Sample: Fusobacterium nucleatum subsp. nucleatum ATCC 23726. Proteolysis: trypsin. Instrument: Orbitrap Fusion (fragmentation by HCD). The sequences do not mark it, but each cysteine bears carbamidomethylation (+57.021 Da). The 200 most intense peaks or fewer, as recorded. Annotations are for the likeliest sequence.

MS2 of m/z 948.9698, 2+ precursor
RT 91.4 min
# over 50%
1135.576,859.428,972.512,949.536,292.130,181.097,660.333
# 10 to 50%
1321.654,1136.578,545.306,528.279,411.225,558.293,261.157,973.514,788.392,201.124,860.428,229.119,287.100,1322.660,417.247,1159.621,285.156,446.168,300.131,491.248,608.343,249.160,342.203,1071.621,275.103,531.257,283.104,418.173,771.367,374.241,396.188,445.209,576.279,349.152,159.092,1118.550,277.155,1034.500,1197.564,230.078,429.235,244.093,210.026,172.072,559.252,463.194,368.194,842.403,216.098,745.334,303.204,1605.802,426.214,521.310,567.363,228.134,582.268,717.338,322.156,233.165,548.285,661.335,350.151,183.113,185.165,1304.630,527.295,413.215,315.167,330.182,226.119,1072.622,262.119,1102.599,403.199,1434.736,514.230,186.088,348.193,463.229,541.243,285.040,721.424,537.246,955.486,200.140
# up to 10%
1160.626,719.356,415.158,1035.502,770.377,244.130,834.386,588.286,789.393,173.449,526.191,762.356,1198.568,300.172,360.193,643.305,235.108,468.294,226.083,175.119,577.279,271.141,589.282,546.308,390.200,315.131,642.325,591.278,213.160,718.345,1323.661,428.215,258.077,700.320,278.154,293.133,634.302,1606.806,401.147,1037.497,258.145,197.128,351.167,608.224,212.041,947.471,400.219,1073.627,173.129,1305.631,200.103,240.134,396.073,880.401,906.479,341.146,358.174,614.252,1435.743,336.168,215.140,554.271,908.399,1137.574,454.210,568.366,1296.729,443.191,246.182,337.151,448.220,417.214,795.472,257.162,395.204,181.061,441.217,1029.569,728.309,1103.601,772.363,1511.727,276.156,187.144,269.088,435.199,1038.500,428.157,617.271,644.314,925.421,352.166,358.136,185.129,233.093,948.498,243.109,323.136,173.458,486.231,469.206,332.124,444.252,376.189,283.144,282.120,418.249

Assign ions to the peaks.
246.18: y2 +VK
303.20: y3 +G
417.25: y4 +N
545.31: y5 +Q
660.33: y6 +D
788.39: y7 +Q
859.43: y8 +A
972.51: y9 +L
1135.58: y10 +Y
1321.65: y11 +W
1434.74: y12 +L
1605.80: y14 +GN
292.13: b2 +YQ
349.15: b3 +G
463.19: b4 +N
576.28: b5 +L
762.36: b6 +W
925.42: b7 +Y
400.22: y4-NH3
528.28: y5-NH3
642.33: y6-H2O
643.31: y6-NH3
770.38: y7-H2O
771.37: y7-NH3
842.40: y8-NH3
955.49: y9-NH3
1118.55: y10-NH3
1304.63: y11-NH3
275.10: b2-NH3
332.12: b3-NH3
446.17: b4-NH3
559.25: b5-NH3
745.33: b6-NH3
908.40: b7-NH3
435.20: a4
548.29: a5
172.07: GN internal
185.13: LA internal
186.09: QG internal
200.10: AQ internal
200.14: NL-CO internal
216.10: QD-CO internal
228.13: NL internal
243.11: QN internal
244.09: QD internal
249.16: YL-CO internal
271.14: NGV internal
277.16: YL internal
285.16: GNL internal
300.13: QGN internal
300.17: LW internal
315.13: AQD internal
322.16: WY-CO internal
348.19: YLA internal
350.15: WY internal
358.14: DQN internal
413.22: QGNL internal
415.16: DQNG internal
428.22: LAQD internal
443.19: AQDQ internal
577.28: NLWY internal
159.09: imm. W
293.13: b2 isotope
418.25: y4 isotope
546.31: y5 isotope
644.31: y6-NH3 isotope
661.34: y6 isotope
772.36: y7-NH3 isotope
789.39: y7 isotope
860.43: y8 isotope
973.51: y9 isotope
1136.58: y10 isotope
1137.57: y10 2nd isotope
1305.63: y11-NH3 isotope
1322.66: y11 isotope
1323.66: y11 2nd isotope
1435.74: y12 isotope
1606.81: y14 isotope

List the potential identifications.
YQGNLWYLAQDQNGVK (0.99)

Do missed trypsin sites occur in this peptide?
Missed sites: 0.